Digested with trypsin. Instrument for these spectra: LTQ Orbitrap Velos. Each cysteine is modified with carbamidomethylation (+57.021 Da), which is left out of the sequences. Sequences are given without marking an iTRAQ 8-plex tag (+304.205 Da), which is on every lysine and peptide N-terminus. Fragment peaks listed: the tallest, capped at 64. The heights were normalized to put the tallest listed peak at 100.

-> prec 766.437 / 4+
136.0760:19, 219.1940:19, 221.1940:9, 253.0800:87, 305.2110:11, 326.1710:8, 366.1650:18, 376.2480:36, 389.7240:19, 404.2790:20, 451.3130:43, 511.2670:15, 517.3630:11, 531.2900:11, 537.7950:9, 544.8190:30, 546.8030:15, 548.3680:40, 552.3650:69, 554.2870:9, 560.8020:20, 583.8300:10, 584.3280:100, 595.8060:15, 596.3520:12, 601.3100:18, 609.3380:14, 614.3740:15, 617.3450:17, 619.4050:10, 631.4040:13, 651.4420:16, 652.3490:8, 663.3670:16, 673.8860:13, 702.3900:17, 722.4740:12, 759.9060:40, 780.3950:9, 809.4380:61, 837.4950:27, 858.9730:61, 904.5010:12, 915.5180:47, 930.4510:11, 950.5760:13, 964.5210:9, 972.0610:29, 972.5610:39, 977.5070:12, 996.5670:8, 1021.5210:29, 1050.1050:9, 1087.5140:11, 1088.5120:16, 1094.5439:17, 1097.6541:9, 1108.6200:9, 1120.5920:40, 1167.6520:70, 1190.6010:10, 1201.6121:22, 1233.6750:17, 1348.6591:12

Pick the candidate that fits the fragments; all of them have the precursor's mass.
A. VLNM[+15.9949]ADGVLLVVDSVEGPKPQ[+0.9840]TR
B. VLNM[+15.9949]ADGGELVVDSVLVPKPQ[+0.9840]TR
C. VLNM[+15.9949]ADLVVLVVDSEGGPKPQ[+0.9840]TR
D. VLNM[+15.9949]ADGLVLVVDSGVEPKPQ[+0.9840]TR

Choice A, VLNM[+15.9949]ADGVLLVVDSVEGPKPQ[+0.9840]TR. Number of matched b and y ions: 15 for A, 6 for B, 6 for C and 12 for D.

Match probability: 85%
Assignments:
305.2110,intact tag
404.2790,b1+
517.3630,b2+
544.8190,y7++
609.3380,y8++
614.3740,b3-NH3+
631.4040,b3+
702.3900,y10++
759.9060,y11++
809.4380,y12++
858.9730,y13++
915.5180,y14++
972.0610,y15++
972.5610,y15++ 13C
1021.5210,b7+
1050.1050,y17++
1120.5920,b8+
1233.6750,b9+